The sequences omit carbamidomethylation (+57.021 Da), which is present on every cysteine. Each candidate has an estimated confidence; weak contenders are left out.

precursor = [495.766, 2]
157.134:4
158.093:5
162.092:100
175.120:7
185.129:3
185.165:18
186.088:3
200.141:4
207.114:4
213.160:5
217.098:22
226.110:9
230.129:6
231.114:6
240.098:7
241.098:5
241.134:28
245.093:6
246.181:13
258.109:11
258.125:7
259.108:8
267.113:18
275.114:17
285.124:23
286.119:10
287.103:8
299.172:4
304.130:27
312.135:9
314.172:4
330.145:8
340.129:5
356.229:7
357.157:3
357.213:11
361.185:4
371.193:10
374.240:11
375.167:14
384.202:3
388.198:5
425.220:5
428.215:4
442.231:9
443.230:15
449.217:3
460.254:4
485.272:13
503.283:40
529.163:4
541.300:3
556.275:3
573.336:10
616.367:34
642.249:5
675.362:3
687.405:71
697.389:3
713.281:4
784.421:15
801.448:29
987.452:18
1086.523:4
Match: (+42.01)-FNALEQVK
Match confidence: 85%
Calculated monoisotopic mass: 989.5182 Da | Matched intensity: 60% | Cleavages seen: 6 of 7 | Protein: Cytochrome b559 subunit alpha (psbE, P48268) | Precursor neutral mass: 989.517 Da
Peaks accounted for: 162.09 a1, 687.41 y6, 503.28 y4, 616.37 y5, 801.45 y7, 304.13 b2, 784.42 y7-17, 375.17 b3, 246.18 y2, 485.27 y4-18, 374.24 y3, 357.21 y3-17, 258.11 EQ internal, 286.12 b2-18, 371.19 LEQ internal, 442.23 ALEQ internal, 287.10 b2-17, 356.23 y3-18, 240.10 EQ-18 internal, 158.09 NA-28 internal, 428.22 NALE internal, 314.17 ALE internal, 299.17 NAL internal, 157.13 AL-28 internal, 185.13 AL internal, 186.09 NA internal, 357.16 b3-18

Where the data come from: Derived from Chlamydomonas reinhardtii. Proteolysis was carried out with trypsin. Instrument for these spectra: Orbitrap Exploris 480.